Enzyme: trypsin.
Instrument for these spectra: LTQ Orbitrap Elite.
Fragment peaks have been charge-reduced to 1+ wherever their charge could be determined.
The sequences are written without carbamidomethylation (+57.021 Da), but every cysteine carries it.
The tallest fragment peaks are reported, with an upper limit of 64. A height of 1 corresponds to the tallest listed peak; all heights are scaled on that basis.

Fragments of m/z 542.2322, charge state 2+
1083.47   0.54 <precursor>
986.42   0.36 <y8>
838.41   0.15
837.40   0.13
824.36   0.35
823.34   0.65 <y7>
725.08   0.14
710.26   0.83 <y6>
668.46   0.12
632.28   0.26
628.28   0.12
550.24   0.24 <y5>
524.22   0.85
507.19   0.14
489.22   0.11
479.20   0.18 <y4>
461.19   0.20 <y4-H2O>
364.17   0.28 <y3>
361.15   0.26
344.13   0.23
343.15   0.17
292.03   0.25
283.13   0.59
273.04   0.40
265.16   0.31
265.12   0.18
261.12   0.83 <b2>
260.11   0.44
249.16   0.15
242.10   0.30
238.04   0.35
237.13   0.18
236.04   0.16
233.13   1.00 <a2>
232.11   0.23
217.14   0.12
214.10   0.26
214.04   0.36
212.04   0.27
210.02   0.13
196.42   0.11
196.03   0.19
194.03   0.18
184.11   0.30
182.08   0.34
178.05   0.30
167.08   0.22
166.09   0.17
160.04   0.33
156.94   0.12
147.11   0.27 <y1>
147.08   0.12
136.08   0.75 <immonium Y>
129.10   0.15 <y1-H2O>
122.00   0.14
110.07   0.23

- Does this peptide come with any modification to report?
  No, nothing to report.

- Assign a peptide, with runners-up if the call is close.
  {"PYICADCGK": 0.99}

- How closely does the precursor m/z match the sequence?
  The mass error is -2.4 ppm, as the calculated m/z is 542.2335.

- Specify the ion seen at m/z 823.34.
  The peak at m/z 823.34 is assigned to y7, which represents the last 7 residues (ICADCGK), charge 1+.